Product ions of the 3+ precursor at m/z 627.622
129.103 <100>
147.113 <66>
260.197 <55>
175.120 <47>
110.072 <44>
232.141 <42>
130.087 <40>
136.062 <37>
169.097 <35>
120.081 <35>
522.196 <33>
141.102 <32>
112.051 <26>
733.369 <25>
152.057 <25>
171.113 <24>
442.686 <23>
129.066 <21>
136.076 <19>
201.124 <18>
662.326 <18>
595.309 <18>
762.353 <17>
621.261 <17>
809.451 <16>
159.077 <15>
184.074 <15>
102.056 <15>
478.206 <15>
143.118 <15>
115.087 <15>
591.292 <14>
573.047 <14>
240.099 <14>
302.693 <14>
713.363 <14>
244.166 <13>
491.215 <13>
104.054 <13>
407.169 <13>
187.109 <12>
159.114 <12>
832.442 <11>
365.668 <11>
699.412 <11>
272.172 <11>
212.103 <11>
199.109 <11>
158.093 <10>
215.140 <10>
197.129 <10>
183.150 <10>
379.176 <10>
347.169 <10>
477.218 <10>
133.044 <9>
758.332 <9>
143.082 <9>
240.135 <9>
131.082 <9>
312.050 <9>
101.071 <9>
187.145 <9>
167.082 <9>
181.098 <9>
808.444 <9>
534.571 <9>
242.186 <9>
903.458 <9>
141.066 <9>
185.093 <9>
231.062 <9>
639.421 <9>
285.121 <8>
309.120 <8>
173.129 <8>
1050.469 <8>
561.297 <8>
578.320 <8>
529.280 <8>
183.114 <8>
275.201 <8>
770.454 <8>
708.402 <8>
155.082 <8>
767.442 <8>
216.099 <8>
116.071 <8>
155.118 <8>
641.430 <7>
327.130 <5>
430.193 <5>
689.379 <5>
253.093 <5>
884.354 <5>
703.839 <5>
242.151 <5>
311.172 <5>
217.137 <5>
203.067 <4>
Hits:
1. [Gln->pyro-Glu]-QGTHDVHGS[Phospho]PLKADDIK, probability 0.99
Molecular formula: C77H122N23O30P | Monoisotopic mass: 1879.8466 Da | Explained intensity: 32% | Bonds covered: 8 of 16 | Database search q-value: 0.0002 | From protein: Transketolase (NCU01328, F5HDV2) | Protein positions: 259-275 | Species: Neurospora crassa | Precursor neutral mass: 1879.844 Da
Explained peaks:
147.113  y(1) +K
260.197  y(2) +I
561.297  y(5) +ADD
689.379  y(6) +K
407.169  b(4)
522.196  b(5) +D
621.261  b(6) +V
758.332  b(7) +H
129.103  y(1)-H2O
130.087  y(1)-NH3
242.186  y(2)-H2O
884.354  b(9)-H3PO4
442.686  b(9)-H3PO4++
491.215  b(10)-H3PO4++
762.353  b(15)-H3PO4++
141.066  a(2)
379.176  a(4)
430.193  KADD internal
101.071  imm. Q
110.072  imm. H

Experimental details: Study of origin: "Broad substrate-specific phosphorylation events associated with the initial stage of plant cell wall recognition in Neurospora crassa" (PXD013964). Sample origin: Neurospora crassa. Experimental condition: strain: FGSC 2489; genotype: wild type; medium: Vogel's salts, pre-grown on 2% sucrose; treatment: D-galacturonic acid + L-rhamnose; dose: 1 mM each; time: 2 minute; extract: IMAC phosphopeptide enrichment. Proteins were digested with trypsin. The peptides were measured on Q Exactive.